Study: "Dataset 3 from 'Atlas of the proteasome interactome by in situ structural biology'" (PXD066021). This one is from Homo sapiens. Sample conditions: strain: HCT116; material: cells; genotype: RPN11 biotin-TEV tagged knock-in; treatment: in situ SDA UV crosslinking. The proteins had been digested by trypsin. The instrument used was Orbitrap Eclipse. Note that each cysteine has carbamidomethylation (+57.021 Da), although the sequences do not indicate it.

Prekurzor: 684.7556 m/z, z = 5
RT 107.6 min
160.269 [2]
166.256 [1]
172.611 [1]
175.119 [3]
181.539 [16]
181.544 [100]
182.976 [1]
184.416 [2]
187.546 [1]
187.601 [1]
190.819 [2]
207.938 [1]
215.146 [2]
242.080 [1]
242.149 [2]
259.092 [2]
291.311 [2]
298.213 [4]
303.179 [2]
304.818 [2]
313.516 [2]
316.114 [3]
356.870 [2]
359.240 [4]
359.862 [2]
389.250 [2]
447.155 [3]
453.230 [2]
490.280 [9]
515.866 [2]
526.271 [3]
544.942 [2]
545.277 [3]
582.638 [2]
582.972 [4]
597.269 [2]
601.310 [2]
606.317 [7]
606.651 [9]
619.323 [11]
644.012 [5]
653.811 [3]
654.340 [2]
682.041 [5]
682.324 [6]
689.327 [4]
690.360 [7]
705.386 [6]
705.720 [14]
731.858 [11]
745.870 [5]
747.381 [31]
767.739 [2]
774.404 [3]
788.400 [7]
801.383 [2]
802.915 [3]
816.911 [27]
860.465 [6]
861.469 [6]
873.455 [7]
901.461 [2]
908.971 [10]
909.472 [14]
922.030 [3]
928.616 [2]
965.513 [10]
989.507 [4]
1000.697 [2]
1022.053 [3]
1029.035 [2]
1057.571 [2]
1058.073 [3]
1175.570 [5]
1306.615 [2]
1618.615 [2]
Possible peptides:
1. KEAPADMGAHQGVAVLGIALIAMGEEIGAEMALR, confident
Precursor error: +0.2 ppm
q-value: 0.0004
Protein: 26S proteasome non-ATPase regulatory subunit 2 (PSMD2, Q13200)
Protein positions: 640-673
Precursor neutral mass: 3418.742 Da
Peaks accounted for: {"y1": 175.119, "int(GIA)": 242.149, "int(EE)": 259.092, "int(IAL)": 298.213, "int(GEE)": 316.114, "y3": 359.240, "int(MGEE)": 447.155, "y4": 490.280, "b17+++": 544.942, "b17+++ 13C": 545.277, "b18+++": 582.638, "b18+++ 13C": 582.972, "b12++": 597.269, "y5-H2O": 601.310, "b19+++": 606.317, "b19+++ 13C": 606.651, "y5": 619.323, "b20+++": 644.012, "y12++": 653.811, "b14++": 682.324, "y13++": 689.327, "y6": 690.360, "b22+++": 705.386, "b15++": 731.858, "y14++": 745.870, "y7": 747.381, "b16++": 788.400, "b17++": 816.911, "y8": 860.465, "y8 13C": 861.469, "b18++": 873.455, "b19++": 908.971, "b19++ 13C": 909.472, "b20++": 965.513, "y9": 989.507, "b21++": 1022.053, "b22++": 1057.571, "b22++ 13C": 1058.073, "y11": 1175.570, "y12": 1306.615}